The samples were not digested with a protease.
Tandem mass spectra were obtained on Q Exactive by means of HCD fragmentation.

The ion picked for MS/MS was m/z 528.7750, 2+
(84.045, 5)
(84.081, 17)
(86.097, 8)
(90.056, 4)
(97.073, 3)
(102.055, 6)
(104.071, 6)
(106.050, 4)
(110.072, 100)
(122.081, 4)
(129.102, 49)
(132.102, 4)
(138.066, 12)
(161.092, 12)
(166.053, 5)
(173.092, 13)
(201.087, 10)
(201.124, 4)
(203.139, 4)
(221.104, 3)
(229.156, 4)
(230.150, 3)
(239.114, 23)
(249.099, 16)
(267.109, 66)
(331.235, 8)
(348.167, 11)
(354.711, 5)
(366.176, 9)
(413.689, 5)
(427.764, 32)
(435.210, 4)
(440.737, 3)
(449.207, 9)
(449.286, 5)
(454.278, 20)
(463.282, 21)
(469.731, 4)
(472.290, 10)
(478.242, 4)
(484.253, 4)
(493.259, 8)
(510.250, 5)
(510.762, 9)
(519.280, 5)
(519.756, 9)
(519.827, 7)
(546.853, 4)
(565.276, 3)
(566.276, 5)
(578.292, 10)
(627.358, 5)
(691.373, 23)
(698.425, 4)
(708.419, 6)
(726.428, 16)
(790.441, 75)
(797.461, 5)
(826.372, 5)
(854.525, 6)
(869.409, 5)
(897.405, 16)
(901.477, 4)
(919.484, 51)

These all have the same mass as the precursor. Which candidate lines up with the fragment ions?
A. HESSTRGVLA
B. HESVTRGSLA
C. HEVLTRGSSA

Answer: C

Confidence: very strong, 99%
Peak identities: 84.045 (imm(E-H2O)), 86.097 (imm(L/I)), 90.056 (y1), 102.055 (imm(E)), 110.072 (imm(H)), 239.114 (a2), 249.099 (b2-H2O), 267.109 (b2), 348.167 (b3-H2O), 366.176 (b3), 440.737 (b8²⁺), 484.253 (b9²⁺), 578.292 (y6), 691.373 (y7), 790.441 (y8), 901.477 (y9-H2O), 919.484 (y9)